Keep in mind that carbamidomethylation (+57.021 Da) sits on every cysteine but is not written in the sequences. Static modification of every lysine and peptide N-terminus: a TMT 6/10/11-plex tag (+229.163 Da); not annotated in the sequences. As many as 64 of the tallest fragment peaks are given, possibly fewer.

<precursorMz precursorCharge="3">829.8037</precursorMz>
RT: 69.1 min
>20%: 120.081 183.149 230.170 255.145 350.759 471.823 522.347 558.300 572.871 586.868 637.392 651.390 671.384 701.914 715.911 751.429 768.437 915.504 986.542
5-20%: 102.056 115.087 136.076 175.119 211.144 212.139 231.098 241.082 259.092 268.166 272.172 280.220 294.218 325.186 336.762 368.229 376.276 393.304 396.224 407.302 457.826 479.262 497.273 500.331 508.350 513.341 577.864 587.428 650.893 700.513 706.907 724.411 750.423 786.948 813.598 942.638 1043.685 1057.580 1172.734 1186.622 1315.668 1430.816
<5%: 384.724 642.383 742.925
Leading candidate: KLLETEEEAAFPLGGATPR (99%)
Chemical formula: C106[13C]8H185N25[15N]2O34
Precursor mass error: +4.3 ppm
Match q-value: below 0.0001
Protein match: Amine oxidase [copper-containing] 3 (Aoc3, O70423)
Organism: Mus musculus
Order taken from the database: G14-T17
Marked peaks: 175.119 = y1, 272.172 = y2, 558.300 = y6, 671.384 = y7, 768.437 = y8, 384.724 = y8++, 915.504 = y9, 986.542 = y10, 1057.580 = y11, 1186.622 = y12, 1315.668 = y13, 587.428 = b1, 294.218 = b1++, 700.513 = b2, 350.759 = b2++, 813.598 = b3, 407.302 = b3++, 942.638 = b4, 471.823 = b4++, 1043.685 = b5, 522.347 = b5++, 1172.734 = b6, 586.868 = b6++, 651.390 = b7++, 1430.816 = b8, 715.911 = b8++, 751.429 = b9++, 786.948 = b10++, 255.145 = y2-NH3, 750.423 = y8-H2O, 513.341 = b5-H2O++, 577.864 = b6-H2O++, 642.383 = b7-H2O++, 706.907 = b8-H2O++, 183.149 = int(PL-CO), 211.144 = int(PL), 231.098 = int(ET), 241.082 = int(EE-H2O), 259.092 = int(EE), 268.166 = int(PLG), 325.186 = int(PLGG), 396.224 = int(PLGGA), 497.273 = int(PLGGAT), 102.056 = imm. E, 120.081 = imm. F, 230.170 = intact tag

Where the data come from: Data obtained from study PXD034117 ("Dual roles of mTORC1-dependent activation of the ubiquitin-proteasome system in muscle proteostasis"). The sample derives from Mus musculus. The sample: material: skeletal muscle. Proteolytic enzyme: trypsin. MS/MS acquired on Q Exactive HF.